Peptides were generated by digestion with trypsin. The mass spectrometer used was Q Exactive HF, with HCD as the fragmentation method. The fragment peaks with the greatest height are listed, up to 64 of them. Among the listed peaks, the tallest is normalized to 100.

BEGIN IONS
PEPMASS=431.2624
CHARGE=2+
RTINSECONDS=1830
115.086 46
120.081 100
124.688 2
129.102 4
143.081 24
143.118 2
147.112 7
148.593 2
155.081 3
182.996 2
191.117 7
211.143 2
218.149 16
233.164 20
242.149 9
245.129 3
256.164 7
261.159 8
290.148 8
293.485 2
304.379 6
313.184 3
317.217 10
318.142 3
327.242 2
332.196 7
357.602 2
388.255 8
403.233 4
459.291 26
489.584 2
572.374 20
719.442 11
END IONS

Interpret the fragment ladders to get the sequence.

The 2+ precursor at m/z 431.2624 corresponds to a neutral mass of 860.510 Da.

y-ion ladder, read starting at the C-terminus, from H2O plus a proton (19.018):
y1 147.112: +128.094 = K
y2 218.149: +71.037 = A
y3 317.217: +99.068 = V
y4 388.255: +71.038 = A
y5 459.291: +71.036 = A
y6 572.374: +113.083 = L/I
y7 719.442: +147.068 = F
Delta (MH+ - last y): 142.08 = a mass that would fit A + A

b series (read from the N-terminus; start 1.007, a proton):
b2 143.081: +142.074 = a mass that would fit A + A
b3 290.148: +147.067 = F
b4 403.233: +113.085 = L/I

Putting the steps together: [142.074 Da]FLAAVAK. This is not a full sequence. L is written for L/I.

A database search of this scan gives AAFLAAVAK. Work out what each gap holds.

AA accounts for the 142.074 gap (calc. 142.074).
Its calculated mass is 860.512 Da, and the precursor gives 860.510.

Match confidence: confident
Fragment assignments: 120.08 immonium F, 115.09 a2, 459.29 y5, 143.08 b2, 572.37 y6, 233.16 internal FL-CO, 218.15 y2, 719.44 y7, 317.22 y3, 242.15 internal AAV, 261.16 internal FL, 388.26 y4, 290.15 b3, 147.11 y1, 332.20 internal AFL, 256.16 internal LAA, 403.23 b4, 129.10 y1-H2O, 313.18 internal AAVA